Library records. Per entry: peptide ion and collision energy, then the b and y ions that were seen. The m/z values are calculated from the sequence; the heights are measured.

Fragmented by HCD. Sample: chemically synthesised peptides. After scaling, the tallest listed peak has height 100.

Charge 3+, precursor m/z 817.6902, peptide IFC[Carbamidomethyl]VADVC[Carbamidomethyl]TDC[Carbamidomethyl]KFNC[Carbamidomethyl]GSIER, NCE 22
175.119=3 y1
261.160=40 b2
304.162=1 y2
418.190=1 y7++
421.190=42 b3
520.259=10 b4
561.299=2 y5
591.296=5 b5
635.787=7 y10++
693.300=3 y11++
706.323=5 b6
721.330=4 y6
743.824=5 y12++
805.391=3 b7
823.840=27 y13++
835.373=5 y7
873.374=17 y14++
930.887=37 y15++
966.406=90 y16++
982.441=3 y8
1015.940=57 y17++
1095.955=100 y18++
1169.490=9 y19++

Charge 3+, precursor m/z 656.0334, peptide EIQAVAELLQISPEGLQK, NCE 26
147.113=6 y1
243.134=7 b2
275.171=6 y2
336.190=17 y6++
371.193=7 b3
379.706=10 y7++
388.255=1 y3
436.248=4 y8++
442.230=9 b4
445.277=7 y4
500.277=5 y9++
541.298=15 b5
556.819=4 y10++
574.320=2 y5
612.335=14 b6
671.372=67 y6
713.401=4 y13++
741.378=28 b7
758.404=100 y7
762.935=12 y14++
798.454=1 y15++
854.462=44 b8
862.483=1 y16++
871.488=60 y8
967.546=15 b9
999.547=28 y9
1095.604=6 b10
1112.631=5 y10

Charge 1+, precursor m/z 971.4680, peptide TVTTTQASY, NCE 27
182.081=7 y1
201.123=22 b2
269.113=13 y2
302.171=24 b3
340.150=7 y3
403.219=16 b4
468.209=44 y4
504.266=24 b5
569.257=41 y5
632.325=51 b6
670.304=18 y6
703.362=100 b7
771.352=30 y7
790.394=25 b8
870.420=1 y8

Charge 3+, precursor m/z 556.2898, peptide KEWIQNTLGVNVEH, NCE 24
156.077=10 y1
249.619=1 y4++
258.145=2 b2
285.119=7 y2
299.153=2 y5++
327.664=2 y6++
343.187=4 b5++
384.206=8 y7++
400.208=5 b6++
434.730=3 y8++
444.224=4 b3
450.732=41 b7++
491.751=1 y9++
498.231=18 y4
507.274=2 b8++
535.785=2 b9++
557.308=12 b4
585.319=1 b10++
597.299=9 y5
612.323=2 y11++
642.341=1 b11++
654.321=100 y6
685.367=10 b5
756.396=1 b13++
767.405=22 y7
799.410=8 b6
868.452=4 y8
900.457=18 b7
982.495=3 y9
1013.541=2 b8
1070.563=3 b9

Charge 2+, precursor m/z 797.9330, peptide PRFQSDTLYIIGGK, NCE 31
147.113=27 y1
204.134=34 y2
254.161=8 b2
261.156=100 y3
374.240=72 y4
416.701=4 b7++
473.243=15 b8++
487.324=21 y5
529.288=2 b4
554.775=25 b9++
611.317=10 b10++
616.320=2 b5
650.387=9 y6
731.347=27 b6
832.395=11 b7
864.519=9 y8
945.479=43 b8
979.546=2 y9
1108.542=65 b9
1194.636=19 y11
1221.626=62 b10
1334.710=32 b11
1341.705=5 y12
1391.732=15 b12
1448.753=9 b13

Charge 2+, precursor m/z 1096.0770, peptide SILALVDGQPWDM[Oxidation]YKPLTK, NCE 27
201.123=16 b2
248.160=13 y2
314.207=31 b3
385.245=72 b4
458.297=81 y4
498.329=49 b5
586.392=9 y5
597.397=24 b6
647.829=4 y10++
712.424=18 b7
749.456=5 y6
797.882=8 y13++
847.416=15 y14++
896.491=20 y7
897.504=30 b9
903.958=13 y15++
939.477=16 y16++
996.019=15 y17++
1011.518=9 y8
1197.597=4 y9
1294.650=100 y10
1295.663=75 b12
1422.709=7 y11
1479.730=37 y12
1594.757=34 y13
1693.825=20 y14
1733.857=6 b15
1806.909=4 y15
1877.947=4 y16

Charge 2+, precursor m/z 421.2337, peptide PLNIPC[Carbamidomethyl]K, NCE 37
147.113=6 y1
211.144=16 b2
307.143=35 y2
325.187=26 b3
404.196=100 y3
438.271=5 b4
517.280=5 y4
631.323=4 y5
744.407=4 y6

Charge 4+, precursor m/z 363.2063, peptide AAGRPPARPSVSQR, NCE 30
143.081=5 b2
175.119=8 y1
337.185=2 y6++
365.540=5 y10+++
390.210=2 y3
436.581=55 y12+++
460.260=100 y13+++
489.278=2 y4
499.281=10 y9++
547.807=35 y10++
576.310=4 y5
673.363=10 y6

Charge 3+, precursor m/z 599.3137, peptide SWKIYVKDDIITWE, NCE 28
148.060=100 y1
274.119=17 b2
334.140=33 y2
402.214=6 b3
435.187=11 y3
515.298=18 b4
568.293=15 b9++
624.835=25 b10++
678.361=11 b5
681.377=19 b11++
731.901=31 b12++
777.429=25 b6
824.940=10 b13++
1248.662=8 b10

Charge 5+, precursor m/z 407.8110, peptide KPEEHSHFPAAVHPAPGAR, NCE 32
175.119=15 y1
200.619=11 y4++
226.155=3 b2
284.664=15 y6++
303.178=12 y3
348.530=10 y11+++
353.193=12 y7++
400.230=100 y4
423.199=17 b7++
438.246=6 y9++
471.267=12 y5
473.764=10 y10++
484.240=4 b4
496.733=15 b8++
522.291=16 y11++
545.259=5 b9++
568.320=70 y6
580.778=5 b10++
616.296=22 b11++
665.831=5 b12++
705.379=14 y7
708.331=7 b6